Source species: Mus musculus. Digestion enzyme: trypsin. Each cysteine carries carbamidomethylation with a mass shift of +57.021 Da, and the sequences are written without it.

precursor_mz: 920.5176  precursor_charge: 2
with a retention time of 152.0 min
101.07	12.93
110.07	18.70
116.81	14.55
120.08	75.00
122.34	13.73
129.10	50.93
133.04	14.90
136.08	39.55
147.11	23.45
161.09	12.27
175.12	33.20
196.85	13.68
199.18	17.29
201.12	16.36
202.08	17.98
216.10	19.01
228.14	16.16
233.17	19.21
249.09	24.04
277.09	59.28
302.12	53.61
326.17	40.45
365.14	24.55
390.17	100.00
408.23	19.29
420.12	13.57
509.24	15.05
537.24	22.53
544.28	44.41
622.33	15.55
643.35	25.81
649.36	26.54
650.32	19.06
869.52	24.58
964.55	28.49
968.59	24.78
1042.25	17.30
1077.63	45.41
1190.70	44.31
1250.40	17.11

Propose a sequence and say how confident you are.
{"M[Oxidation]ELFLILTTILQNFK": 0.99}

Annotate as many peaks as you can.
101.07: immonium Q
120.08: immonium F
129.10: y1-H2O+
147.11: y1+
249.09: a2+
277.09: b2+
326.17: b3-CH4SO+
390.17: b3+
408.23: y3+
509.24: a4+
537.24: b4+
622.33: a5+
649.36: y5+
650.32: b5+
964.55: y8+
1077.63: y9+
1190.70: y10+

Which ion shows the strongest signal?
Peak at m/z 390.17, assigned b3+: the first 3 residues (MEL), charge 1+.

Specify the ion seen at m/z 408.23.
m/z 408.23 is assigned as y3+, that is, the last 3 residues (NFK), charge 1+.

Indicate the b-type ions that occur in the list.
b2, b3, b4 and b5.